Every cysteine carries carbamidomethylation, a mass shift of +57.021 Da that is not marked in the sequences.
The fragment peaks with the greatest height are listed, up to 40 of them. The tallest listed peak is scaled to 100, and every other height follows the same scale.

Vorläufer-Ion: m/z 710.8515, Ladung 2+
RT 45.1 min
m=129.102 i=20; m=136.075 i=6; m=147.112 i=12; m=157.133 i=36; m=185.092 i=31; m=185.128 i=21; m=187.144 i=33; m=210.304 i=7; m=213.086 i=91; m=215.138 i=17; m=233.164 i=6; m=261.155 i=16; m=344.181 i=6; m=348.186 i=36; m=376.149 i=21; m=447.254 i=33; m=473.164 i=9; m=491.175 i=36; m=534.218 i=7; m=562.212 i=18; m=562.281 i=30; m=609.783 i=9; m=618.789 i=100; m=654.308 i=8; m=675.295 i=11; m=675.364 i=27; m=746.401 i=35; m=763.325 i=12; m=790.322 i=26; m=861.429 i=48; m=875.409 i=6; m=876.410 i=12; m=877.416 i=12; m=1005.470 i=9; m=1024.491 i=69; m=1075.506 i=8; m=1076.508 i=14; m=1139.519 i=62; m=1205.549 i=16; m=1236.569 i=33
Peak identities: {"y1": 147.112, "y2": 261.155, "y3": 348.186, "y4": 447.254, "y5": 562.281, "y6": 675.364, "y7": 746.401, "y8": 861.429, "y9": 1024.491, "y10": 1139.519, "y11": 1236.569, "y11 2+": 618.789, "y12 2+": 654.308, "b2": 185.128, "b6": 675.295, "y1-H2O": 129.102, "y11-H2O 2+": 609.783, "a2": 157.133, "internal PD-CO": 185.092, "internal PD": 213.086, "internal PDY": 376.149, "internal PDYD": 491.175, "internal PDYDA": 562.212, "imm. Y": 136.075}
Top candidate: LAPDYDALDVSNK
Est. probability: 99%
Modifications: none
Theoretical neutral mass: 1419.6882 Da
Error: +0.2 ppm
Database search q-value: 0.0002
Protein match: 60S ribosomal protein L23a-like (LOC116287309, A0A6P8H086)
Position in protein: 141-153
Order taken from the database: none

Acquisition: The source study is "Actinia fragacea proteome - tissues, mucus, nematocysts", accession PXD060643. The sample derives from Actinia fragacea. Sample conditions: material: nematocysts; extract: SDT buffer protein extract, trypsin digest. Digestion protease: trypsin. The instrument was Q Exactive HF.